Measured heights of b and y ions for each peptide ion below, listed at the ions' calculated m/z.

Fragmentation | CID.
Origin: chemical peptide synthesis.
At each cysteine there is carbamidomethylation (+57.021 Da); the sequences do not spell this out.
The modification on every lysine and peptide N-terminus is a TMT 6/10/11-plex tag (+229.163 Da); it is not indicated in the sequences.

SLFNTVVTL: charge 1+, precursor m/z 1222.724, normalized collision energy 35
430.286;2 "b2+"|577.355;9 "b3+"|646.377;2 "y6+"|691.398;10 "b4+"|792.445;15 "b5+"|793.445;4 "y7+"|891.514;76 "b6+"|990.582;87 "b7+"|1091.630;100 "b8+"

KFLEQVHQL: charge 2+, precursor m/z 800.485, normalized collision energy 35
248.648;1 "y4++"|397.219;8 "y3+"|488.815;2 "b4++"|496.288;1 "y4+"|552.845;12 "b5++"|587.428;5 "b1+"|602.379;32 "b6++"|624.346;2 "y5+"|670.908;66 "b7++"|734.937;100 "b8++"|
753.389;2 "y6+"|847.581;3 "b3+"|976.623;8 "b4+"|1013.541;2 "y8+"|1104.682;12 "b5+"|1203.750;27 "b6+"|1340.809;4 "b7+"

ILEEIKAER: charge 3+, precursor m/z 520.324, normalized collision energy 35
175.119;15 "y1+"|304.162;1 "y2+"|343.254;10 "b1+"|366.732;2 "y4++"|375.199;3 "y3+"|423.274;59 "y5++"|456.338;8 "b2+"|487.795;39 "y6++"|552.317;4 "y7++"|585.381;19 "b3+"|
592.886;42 "b6++"|608.859;32 "y8++"|628.405;24 "b7++"|692.926;100 "b8++"|714.424;27 "b4+"|732.457;2 "y4+"|827.508;2 "b5+"

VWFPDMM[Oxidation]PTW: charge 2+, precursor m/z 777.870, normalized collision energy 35
306.145;4 "y2+"|329.239;6 "b1+"|403.198;55 "y3+"|515.318;14 "b2+"|550.233;8 "y4+"|662.386;48 "b3+"|681.273;2 "y5+"|874.466;5 "b5+"|893.353;31 "y7+"|1005.507;12 "b6+"|
1040.422;11 "y8+"|1152.542;100 "b7+"|1226.501;4 "y9+"|1350.642;4 "b9+"

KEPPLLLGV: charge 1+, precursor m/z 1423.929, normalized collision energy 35
587.428;35 "b1+"|611.413;1 "y6+"|708.465;35 "y7+"|716.471;100 "b2+"|813.523;8 "b3+"|910.576;2 "b4+"|1023.660;32 "b5+"|1136.744;69 "b6+"|1249.828;86 "b7+"|1306.850;21 "b8+"

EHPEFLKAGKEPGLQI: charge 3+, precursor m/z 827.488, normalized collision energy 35
248.639;1 "b2++"|297.166;1 "b3++"|359.213;22 "b1+"|430.266;1 "y4+"|435.221;3 "b5++"|491.763;1 "b6++"|496.272;27 "b2+"|507.313;1 "y7++"|527.319;23 "y5+"|571.343;6 "y9++"|
593.324;2 "b3+"|656.361;7 "y6+"|670.392;26 "b7++"|705.911;18 "b8++"|722.367;12 "b4+"|734.422;10 "b9++"|749.971;14 "y10++"|806.514;34 "y11++"|869.435;6 "b5+"|880.048;29 "y12++"|
913.051;20 "b10++"|944.569;8 "y13++"|977.572;64 "b11++"|982.520;8 "b6+"|993.095;100 "y14++"|1013.619;4 "y7+"|1026.098;2 "b12++"|1054.609;4 "b13++"|1061.625;35 "y15++"|1070.641;18 "y8+"|
1111.151;13 "b14++"|1141.678;15 "y9+"|1339.777;1 "b7+"|1410.815;1 "b8+"|1498.936;4 "y10+"

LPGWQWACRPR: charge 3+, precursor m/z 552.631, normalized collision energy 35
175.119;5 "y1+"|272.172;10 "y2+"|294.655;2 "y4++"|330.174;4 "y5++"|343.254;35 "b1+"|423.214;8 "y6++"|428.273;2 "y3+"|440.307;4 "b2+"|487.243;6 "y7++"|497.328;33 "b3+"|
580.283;3 "y8++"|588.303;7 "y4+"|608.793;2 "y9++"|657.320;100 "y10++"|659.341;11 "y5+"|683.408;30 "b4+"|692.861;20 "b9++"|741.387;17 "b10++"|811.466;30 "b5+"|845.420;5 "y6+"|
997.546;1 "b6+"|1068.583;1 "b7+"

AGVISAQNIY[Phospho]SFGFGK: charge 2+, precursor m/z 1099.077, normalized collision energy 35
358.229;32 "b2+"|376.276;16 "y1+"|433.297;41 "y2+"|457.297;95 "b3+"|570.381;100 "b4+"|580.366;26 "y3+"|637.387;77 "y4+"|657.413;56 "b5+"|728.450;43 "b6+"|784.456;41 "y5+"|
856.509;72 "b7+"|870.932;3 "y13++"|871.488;76 "y6+"|948.977;2 "y15++"|970.552;75 "b8+"|1083.636;49 "b9+"|1114.517;67 "y7+"|1227.601;40 "y8+"|1326.666;32 "b10+"|1341.644;71 "y9+"|
1413.698;8 "b11+"|1540.740;42 "y11+"|1560.766;23 "b12+"|1617.788;16 "b13+"|1627.772;87 "y12+"|1740.856;38 "y13+"|1764.856;20 "b14+"|1821.877;13 "b15+"|1839.924;11 "y14+"|1896.946;19 "y15+"